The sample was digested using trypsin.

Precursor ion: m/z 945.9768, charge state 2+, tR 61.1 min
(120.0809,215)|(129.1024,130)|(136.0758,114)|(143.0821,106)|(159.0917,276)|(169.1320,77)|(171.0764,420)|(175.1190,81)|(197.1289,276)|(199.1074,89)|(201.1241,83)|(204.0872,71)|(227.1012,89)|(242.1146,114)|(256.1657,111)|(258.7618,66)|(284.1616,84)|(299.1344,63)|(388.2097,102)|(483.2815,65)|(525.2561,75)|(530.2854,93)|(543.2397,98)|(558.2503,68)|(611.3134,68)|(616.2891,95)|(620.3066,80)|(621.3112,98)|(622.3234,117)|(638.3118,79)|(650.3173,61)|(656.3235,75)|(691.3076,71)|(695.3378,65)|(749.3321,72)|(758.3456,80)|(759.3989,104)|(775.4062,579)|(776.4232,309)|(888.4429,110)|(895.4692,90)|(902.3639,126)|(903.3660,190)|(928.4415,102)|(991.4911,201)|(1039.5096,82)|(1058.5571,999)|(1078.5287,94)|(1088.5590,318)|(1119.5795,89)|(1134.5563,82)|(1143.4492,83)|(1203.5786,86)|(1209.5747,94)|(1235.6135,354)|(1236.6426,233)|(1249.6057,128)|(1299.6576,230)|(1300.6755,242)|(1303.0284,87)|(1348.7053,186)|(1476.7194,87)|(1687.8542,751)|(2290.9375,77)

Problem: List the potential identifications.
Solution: TPESQLFSIEDIQEVR
Est. probability: 0.99

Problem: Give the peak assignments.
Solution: {"120.0809": "imm. F", "175.1190": "y1", "199.1074": "b2", "543.2397": "b5", "638.3118": "b6-H2O", "656.3235": "b6", "759.3989": "y6", "888.4429": "y7", "1088.5590": "y9", "1235.6135": "y10", "1348.7053": "y11"}

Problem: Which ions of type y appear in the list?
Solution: y1, y6, y7, y9, y10 and y11.